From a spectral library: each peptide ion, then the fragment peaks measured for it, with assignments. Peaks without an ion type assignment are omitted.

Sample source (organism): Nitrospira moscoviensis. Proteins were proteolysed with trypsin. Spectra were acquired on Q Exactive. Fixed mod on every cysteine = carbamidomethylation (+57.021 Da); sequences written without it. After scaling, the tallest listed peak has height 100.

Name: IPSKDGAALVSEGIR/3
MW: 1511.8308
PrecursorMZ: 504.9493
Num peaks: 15
175.12 30 y1
183.15 8 a2
211.14 8 b2
216.13 8 internal SK
313.19 8 internal PSK
345.22 35 y3
474.27 16 y4
561.30 100 y5
660.36 52 y6
740.39 27 b8
773.45 13 y7
844.48 8 y8
853.47 14 b9
972.55 10 y10
1087.56 13 y11
Probability correct: 99%